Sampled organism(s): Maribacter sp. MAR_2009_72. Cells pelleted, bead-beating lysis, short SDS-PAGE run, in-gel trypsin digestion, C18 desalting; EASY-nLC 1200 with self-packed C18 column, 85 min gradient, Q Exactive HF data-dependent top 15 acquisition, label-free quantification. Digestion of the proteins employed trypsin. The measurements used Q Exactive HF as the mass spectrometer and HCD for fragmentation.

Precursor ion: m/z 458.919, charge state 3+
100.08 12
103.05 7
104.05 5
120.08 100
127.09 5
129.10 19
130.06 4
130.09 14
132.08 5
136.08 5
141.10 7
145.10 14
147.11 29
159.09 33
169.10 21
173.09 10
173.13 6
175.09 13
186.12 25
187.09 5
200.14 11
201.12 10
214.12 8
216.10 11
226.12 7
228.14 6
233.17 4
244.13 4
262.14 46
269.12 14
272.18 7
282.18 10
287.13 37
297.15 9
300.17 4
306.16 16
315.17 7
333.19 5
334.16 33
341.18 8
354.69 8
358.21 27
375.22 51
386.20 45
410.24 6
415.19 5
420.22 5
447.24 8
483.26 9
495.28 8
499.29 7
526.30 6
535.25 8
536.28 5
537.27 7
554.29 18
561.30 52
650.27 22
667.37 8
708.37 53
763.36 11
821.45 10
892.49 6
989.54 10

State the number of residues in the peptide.
12 residues.

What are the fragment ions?
120.08 Imm-F, 129.10 y1-H2O, 130.09 y1-NH3, 141.10 internal PA-CO, 145.10 a2, 147.11 y1, 159.09 Imm-W, 169.10 internal PA, 173.09 b2, 186.12 internal NV-CO, 214.12 internal NV, 216.10 internal TN, 244.13 y2-H2O, 262.14 y2, 269.12 b3-H2O, 272.18 internal WL-CO, 282.18 internal PAI, 287.13 b3, 297.15 internal TNV-H2O, 300.17 internal WL, 306.16 internal FW-CO, 315.17 internal TNV, 334.16 internal FW, 354.69 y5 2+, 358.21 a4, 375.22 y3, 386.20 b4, 415.19 internal WLD, 447.24 internal IFW, 483.26 b5, 495.28 y8 2+, 526.30 a6, 537.27 b6-NH3, 554.29 b6, 561.30 y4, 667.37 b7, 708.37 y5, 821.45 y6, 892.49 y7, 989.54 y8

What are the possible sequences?
* ATNVPAIFWLDK 99%